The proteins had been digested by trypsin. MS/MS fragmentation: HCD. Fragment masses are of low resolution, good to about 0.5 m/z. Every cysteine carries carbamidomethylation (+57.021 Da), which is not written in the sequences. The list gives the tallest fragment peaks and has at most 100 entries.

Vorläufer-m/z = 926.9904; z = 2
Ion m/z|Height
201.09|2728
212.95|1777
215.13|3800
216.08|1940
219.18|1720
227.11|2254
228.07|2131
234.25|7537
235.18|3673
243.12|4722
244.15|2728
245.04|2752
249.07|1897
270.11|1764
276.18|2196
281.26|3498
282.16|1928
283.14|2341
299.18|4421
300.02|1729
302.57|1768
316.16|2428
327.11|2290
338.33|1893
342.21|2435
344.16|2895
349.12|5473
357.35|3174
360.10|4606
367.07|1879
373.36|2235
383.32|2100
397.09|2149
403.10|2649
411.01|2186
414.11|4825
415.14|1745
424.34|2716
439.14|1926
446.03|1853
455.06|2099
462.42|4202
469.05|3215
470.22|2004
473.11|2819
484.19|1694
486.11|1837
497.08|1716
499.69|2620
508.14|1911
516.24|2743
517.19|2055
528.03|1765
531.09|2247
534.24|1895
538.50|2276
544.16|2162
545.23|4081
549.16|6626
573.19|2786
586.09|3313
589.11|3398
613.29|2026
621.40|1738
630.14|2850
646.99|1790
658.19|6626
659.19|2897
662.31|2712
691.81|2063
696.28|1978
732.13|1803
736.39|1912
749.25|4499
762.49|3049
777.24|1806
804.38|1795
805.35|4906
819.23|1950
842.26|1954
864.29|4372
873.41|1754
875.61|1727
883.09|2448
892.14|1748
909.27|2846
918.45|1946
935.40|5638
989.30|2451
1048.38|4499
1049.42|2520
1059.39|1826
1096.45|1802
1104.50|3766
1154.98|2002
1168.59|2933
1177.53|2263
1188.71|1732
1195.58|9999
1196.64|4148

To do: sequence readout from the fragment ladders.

From precursor m/z 926.9904 and charge 2+, the neutral mass comes to 1851.966 Da.

y ions, from the C-terminus, starting at water plus a proton (19.018):
y2 234.25: +215.23 = a gap that could be K/Q + S, or N + T
y3 349.12: +114.87 = D
y4 462.42: +113.30 = L/I
y5 549.16: +86.74 = S
y6 662.31: +113.15 = L/I
y7 749.25: +86.94 = S
y8 864.29: +115.04 = D
y9 935.40: +71.11 = A
y10 1048.38: +112.98 = L/I
y11 1195.58: +147.20 = F
From the last y ion to the whole peptide (MH+): 657.39 = an unread stretch

b series (read from the N-terminus; start 1.007, a proton):
b? 299.18: +298.17 = an unread stretch
b? 414.11: +114.93 = D
b? 545.23: +131.12 = M
b? 658.19: +112.96 = L/I
b? 805.35: +147.16 = F
b? 1104.50: +299.15 = a gap that could be L/I + W

That gives [298.17 Da]DMLFLADSLSLD[215.23 Da]; these steps do not settle the rest. L = Leu or Ile.

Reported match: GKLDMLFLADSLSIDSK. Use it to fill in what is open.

298.17 = GKL (calculated 298.200)
215.23 = SK (calculated 215.127)
The peptide's calculated mass is 1851.965 Da.

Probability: 0.99
Fragment assignments: y2 = 234.25, b3-18 = 281.26, b3 = 299.18, y3 = 349.12, b4-17 = 397.09, b4 = 414.11, b4 isotope = 415.14, y4 = 462.42, b5 = 545.23, y5 = 549.16, b6 = 658.19, b6 isotope = 659.19, y6 = 662.31, y7 = 749.25, b7 = 805.35, y8 = 864.29, y9 = 935.40, y10 = 1048.38, y10 isotope = 1049.42, b10 = 1104.50, y11 = 1195.58, y11 isotope = 1196.64